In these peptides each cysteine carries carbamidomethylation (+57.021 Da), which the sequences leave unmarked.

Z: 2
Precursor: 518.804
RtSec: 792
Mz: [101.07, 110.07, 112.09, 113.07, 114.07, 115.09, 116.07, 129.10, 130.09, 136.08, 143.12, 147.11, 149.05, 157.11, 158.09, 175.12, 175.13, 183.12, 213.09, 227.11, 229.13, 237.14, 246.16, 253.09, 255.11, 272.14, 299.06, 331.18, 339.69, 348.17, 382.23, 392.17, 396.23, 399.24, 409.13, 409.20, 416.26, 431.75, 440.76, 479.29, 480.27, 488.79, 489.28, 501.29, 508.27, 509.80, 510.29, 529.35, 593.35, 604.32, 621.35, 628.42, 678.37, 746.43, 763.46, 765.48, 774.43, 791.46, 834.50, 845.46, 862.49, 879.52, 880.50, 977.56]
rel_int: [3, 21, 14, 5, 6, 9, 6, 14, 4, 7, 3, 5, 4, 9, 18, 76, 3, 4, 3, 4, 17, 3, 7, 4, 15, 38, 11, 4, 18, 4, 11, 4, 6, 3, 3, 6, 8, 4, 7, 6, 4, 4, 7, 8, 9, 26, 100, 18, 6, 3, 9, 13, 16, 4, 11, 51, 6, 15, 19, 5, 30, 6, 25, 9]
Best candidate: RDHVLGLAR
Confidence in the match: 0.99
Runners-up: -
Modified residues: none; Backbone bonds with an ion: 8 of 8; Protein: Complement C3 (C3, P01027); Location: 740-748; Residues whose order the peaks leave open: none
Identified fragments: 510.29 is parent-NH3²⁺; 175.12 is y1; 765.48 is y7; 272.14 is b2; 862.49 is b8; 509.80 is parent-H2O²⁺; 880.50 is y8; 110.07 is H immonium; 834.50 is a8; 529.35 is y5; 339.69 is b6²⁺; 158.09 is y1-NH3; 229.13 is y2-NH3; 678.37 is b6; 255.11 is b2-NH3; 791.46 is b7; 112.09 is R-NH3 immonium; 628.42 is y6; 763.46 is a7; 621.35 is b5; 508.27 is b4; 157.11 is y1-H2O; 416.26 is y4; 246.16 is y2; 440.76 is y8²⁺; 593.35 is a5; 409.20 is b3; 396.23 is b7²⁺; 774.43 is b7-NH3; 845.46 is b8-NH3; 480.27 is a4; 253.09 is int. DH; 431.75 is b8²⁺; 392.17 is b3-NH3; 331.18 is b6-NH3²⁺; 399.24 is y4-NH3; 604.32 is b5-NH3; 237.14 is int. HV

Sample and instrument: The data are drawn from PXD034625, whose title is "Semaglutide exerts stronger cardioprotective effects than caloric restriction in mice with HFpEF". This one is from Mus musculus. Experimental condition: material: blood plasma. The proteins had been digested by trypsin. Fragmentation type: HCD.